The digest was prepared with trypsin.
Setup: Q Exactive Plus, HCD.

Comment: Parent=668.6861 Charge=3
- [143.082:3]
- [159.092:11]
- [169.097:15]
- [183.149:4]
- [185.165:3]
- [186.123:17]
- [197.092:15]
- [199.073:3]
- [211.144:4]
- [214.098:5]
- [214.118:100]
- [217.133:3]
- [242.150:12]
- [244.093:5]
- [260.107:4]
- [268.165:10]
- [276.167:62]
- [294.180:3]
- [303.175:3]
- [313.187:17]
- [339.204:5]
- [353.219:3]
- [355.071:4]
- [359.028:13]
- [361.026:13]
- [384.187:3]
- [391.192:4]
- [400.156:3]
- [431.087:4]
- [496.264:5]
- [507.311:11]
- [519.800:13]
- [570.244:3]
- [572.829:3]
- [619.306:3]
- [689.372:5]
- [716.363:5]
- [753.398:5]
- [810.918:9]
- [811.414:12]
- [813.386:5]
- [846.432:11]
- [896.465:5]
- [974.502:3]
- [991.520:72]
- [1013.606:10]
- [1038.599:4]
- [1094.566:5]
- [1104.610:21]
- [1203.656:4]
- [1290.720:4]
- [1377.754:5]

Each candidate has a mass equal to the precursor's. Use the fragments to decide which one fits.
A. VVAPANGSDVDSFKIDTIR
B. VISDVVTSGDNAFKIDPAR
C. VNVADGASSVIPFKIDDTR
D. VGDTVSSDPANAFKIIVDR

C, that is, VNVADGASSVIPFKIDDTR. In terms of matched b and y ions, the counts are 1 for A, 0 for B, 15 for C and 0 for D.

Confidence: 0.99
Identified fragments:
  276.167 y2
  391.192 y3
  619.306 y5
  991.520 y8
  496.264 y8++
  1104.610 y9
  1203.656 y10
  1290.720 y11
  1377.754 y12
  689.372 y12++
  753.398 y14++
  810.918 y15++
  846.432 y16++
  214.118 b2
  313.187 b3
  974.502 y8-NH3
  197.092 b2-NH3
  186.123 a2
  183.149 int IP-CO
  211.144 int IP
  244.093 int ADG
  716.363 int PFKIDD
  811.414 y15++ iso1